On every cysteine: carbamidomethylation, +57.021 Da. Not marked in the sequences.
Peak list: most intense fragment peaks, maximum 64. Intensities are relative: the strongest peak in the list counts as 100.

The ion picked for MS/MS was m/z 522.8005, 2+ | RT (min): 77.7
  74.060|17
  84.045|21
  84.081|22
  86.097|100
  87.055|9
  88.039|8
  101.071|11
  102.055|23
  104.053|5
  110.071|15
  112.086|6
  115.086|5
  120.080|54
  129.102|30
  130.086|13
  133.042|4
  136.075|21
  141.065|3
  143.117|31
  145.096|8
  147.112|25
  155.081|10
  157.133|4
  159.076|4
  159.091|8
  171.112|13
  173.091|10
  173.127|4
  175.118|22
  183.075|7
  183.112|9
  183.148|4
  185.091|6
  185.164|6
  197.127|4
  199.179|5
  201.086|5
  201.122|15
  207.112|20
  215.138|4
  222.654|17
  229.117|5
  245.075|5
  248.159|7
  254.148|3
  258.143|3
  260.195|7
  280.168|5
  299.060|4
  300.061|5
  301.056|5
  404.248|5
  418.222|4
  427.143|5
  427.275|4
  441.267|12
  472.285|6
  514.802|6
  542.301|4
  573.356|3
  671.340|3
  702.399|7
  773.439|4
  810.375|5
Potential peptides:
* GLTAEVDVLK (99%)
Mods: none
Elemental formula: C46H81N11O16
Share of listed intensity explained: 45%
Backbone bonds with an ion: 6 of 9
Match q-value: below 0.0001
From protein: Formin-like protein 13 (LOC115585609, A0A671U026)
Position in protein: 718-727
Stretches of unproven order: G1-L2, V6-V8
Peak annotations: y1 at 147.112, y2 at 260.195, y5 at 573.356, y6 at 702.399, y7 at 773.439, b2 at 171.112, y1-H2O at 129.102, y1-NH3 at 130.086, b3-H2O at 254.148, a2 at 143.117, imm. T at 74.060, imm. E-H2O at 84.045, imm. K-NH3 at 84.081, imm. L/I at 86.097, imm. D at 88.039, imm. E at 102.055

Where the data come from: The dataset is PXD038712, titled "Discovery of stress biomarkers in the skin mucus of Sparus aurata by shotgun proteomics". Source organism: Sparus aurata. Conditions of this sample: material: skin mucus; treatment: hypoxia. The protease here was trypsin. Instrument | Q Exactive.